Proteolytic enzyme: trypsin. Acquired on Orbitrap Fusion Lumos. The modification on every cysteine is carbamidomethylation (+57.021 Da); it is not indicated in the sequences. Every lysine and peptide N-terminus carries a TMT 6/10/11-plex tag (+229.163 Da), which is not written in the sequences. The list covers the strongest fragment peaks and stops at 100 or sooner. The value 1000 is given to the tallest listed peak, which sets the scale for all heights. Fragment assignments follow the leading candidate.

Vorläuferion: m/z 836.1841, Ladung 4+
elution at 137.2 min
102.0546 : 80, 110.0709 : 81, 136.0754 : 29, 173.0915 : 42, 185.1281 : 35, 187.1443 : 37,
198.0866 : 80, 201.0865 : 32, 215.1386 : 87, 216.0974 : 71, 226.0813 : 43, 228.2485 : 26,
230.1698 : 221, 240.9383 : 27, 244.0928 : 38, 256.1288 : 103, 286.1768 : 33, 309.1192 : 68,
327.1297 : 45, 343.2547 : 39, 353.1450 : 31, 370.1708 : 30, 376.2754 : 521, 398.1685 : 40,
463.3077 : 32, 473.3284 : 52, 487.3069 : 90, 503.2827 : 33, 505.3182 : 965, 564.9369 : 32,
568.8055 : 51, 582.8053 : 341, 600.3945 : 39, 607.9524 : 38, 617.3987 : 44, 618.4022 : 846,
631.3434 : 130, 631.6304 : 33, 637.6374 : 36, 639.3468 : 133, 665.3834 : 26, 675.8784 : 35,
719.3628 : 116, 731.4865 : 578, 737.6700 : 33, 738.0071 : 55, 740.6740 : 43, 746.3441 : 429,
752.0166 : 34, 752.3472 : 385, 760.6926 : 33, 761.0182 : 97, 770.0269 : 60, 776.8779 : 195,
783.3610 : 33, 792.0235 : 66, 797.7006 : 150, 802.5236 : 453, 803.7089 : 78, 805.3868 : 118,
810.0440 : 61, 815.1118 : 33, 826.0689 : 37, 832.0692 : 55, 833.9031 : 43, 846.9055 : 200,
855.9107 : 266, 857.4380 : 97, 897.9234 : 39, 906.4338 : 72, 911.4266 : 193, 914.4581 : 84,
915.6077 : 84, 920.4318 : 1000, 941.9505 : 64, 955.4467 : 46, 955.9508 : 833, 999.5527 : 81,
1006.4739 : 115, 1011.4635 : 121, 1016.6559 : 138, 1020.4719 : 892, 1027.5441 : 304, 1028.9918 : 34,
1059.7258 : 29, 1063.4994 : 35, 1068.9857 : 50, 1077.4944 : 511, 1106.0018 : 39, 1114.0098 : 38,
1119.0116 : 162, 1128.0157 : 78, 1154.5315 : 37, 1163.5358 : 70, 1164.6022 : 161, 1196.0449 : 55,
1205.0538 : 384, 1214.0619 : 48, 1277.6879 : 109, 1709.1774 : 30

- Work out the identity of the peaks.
  y1+ +K = 376.2754, y2+ +E = 505.3182, y3+ +L = 618.4022, y4+ +L = 731.4865, y5+ +A = 802.5236, y6+ +L = 915.6077, y7+ +T = 1016.6559, b1+ +L = 343.2547, b2+ +C = 503.2827, b3+ +Q = 631.3434, b5+ +PE = 857.4380, b6+ +G = 914.4581, b7+ +I = 1027.5441, b8+ +H = 1164.6022, b8++ = 582.8053, b9+ +I = 1277.6879, b9++ = 639.3468, b10++ +C = 719.3628, b11++ +D = 776.8779, b12++ +G = 805.3868, b13++ +T = 855.9107, b14++ +E = 920.4318, b15++ +A = 955.9508, b16++ +E = 1020.4719, b17++ +N = 1077.4944, b18++ +T = 1128.0157, b19++ +A = 1163.5358, b20++ +T = 1214.0619, y2-H2O+ = 487.3069, y3-H2O+ = 600.3945, b13-H2O++ = 846.9055, b14-H2O++ = 911.4266, b16-H2O++ = 1011.4635, b17-NH3++ = 1068.9857, b18-H2O++ = 1119.0116, b19-H2O++ = 1154.5315, b20-H2O++ = 1205.0538, a7+ = 999.5527, int. TA = 173.0915, int. LA = 185.1281, int. TL-CO = 187.1443, int. NT-H2O = 198.0866, int. EA = 201.0865, int. TL = 215.1386, int. NT = 216.0974, int. EN-H2O = 226.0813, int. EN = 244.0928, int. ATL = 286.1768, E immonium = 102.0546, H immonium = 110.0709, whole tag = 230.1698

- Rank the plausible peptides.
  LCQPEGIHICDGTEAENTATLALLEK (99%)

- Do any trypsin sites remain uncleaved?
  No.